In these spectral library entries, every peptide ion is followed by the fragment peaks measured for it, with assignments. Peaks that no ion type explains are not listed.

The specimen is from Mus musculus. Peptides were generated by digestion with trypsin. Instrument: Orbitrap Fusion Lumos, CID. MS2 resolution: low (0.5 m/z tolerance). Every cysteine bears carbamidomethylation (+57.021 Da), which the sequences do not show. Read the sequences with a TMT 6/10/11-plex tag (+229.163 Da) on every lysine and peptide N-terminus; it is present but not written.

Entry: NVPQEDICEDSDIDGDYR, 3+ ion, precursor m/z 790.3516
338.2;42 y2
344.2;20 b1
443.2;100 b2
444.2;25 b2+i
510.2;39 y4
625.3;81 y5
626.2;33 y5+i
668.5;17 b4
673.0;54 y11²⁺
715.5;22 b10²⁺
720.4;13 y6-H2O or y12-H2O²⁺
729.4;13 y12²⁺
738.4;38 y6
739.3;17 y6+i
758.8;89 b11²⁺
769.5;21 a5
797.5;15 b5
816.3;13 b12²⁺
853.4;29 y7
854.4;15 y7+i
873.2;72 b13²⁺
912.5;55 b6
913.5;26 b6+i
940.5;21 y8
1025.6;95 b7
1026.6;48 b7+i
1055.4;34 y9
1056.5;21 y9+i
1098.3;36 b17²⁺
1185.6;34 b8
1186.5;19 b8+i
1344.5;19 y11
1345.6;17 y11+i
Chance of being right: 99%

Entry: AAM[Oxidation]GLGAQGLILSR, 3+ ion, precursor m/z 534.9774
262.1;22 y2
373.8;40 b6²⁺
375.2;40 y3
385.0;7 y7-H2O²⁺
409.3;55 b7²⁺
457.9;13 y9²⁺
464.3;9 b8-H2O²⁺
473.4;20 b8²⁺
488.4;40 y4
501.9;89 b9²⁺
514.5;10 y10²⁺
529.0;15 p-H2O³⁺
558.5;55 b10²⁺
576.3;14 b4
601.5;11 y5
615.0;100 b11²⁺
658.5;58 y6
659.5;13 y6+i
671.5;48 b12²⁺
689.4;18 b5
690.4;7 b5+i
746.5;13 b6
786.5;20 y7
817.6;8 b7
914.6;12 y9
915.5;7 y9+i
Chance of being right: 99%

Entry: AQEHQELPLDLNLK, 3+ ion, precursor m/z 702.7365
376.3;15 y1
377.2;2 y1+i
412.4;17 b5²⁺
477.0;66 b6²⁺
489.4;10 y2
490.4;4 y2+i
521.6;32 y7²⁺
533.5;100 b7²⁺
558.4;5 b3
582.1;9 b8²⁺
586.4;4 y3-NH3
603.4;20 y3
604.4;8 y3+i
638.6;12 b9²⁺
695.5;6 b4
716.5;14 y4
717.5;5 y4+i
809.8;17 b12²⁺
831.6;11 y5
866.0;9 b13²⁺
944.7;3 y6
952.5;5 b6
953.6;2 b6+i
1041.7;40 y7
1042.7;29 y7+i
1065.6;23 b7
1066.6;16 b7+i
1154.7;3 y8
Chance of being right: 99%

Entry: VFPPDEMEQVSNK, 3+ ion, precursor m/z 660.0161
376.3;32 y1
457.8;10 b6²⁺
473.3;12 y2-NH3
476.3;30 b2
490.4;23 y2
577.4;67 y3
578.3;18 y3+i
587.9;30 b8²⁺
597.4;11 y8²⁺
676.4;14 y4
701.6;100 b10²⁺
745.0;20 b11²⁺
914.5;21 b6
1045.6;15 b7
Chance of being right: 99%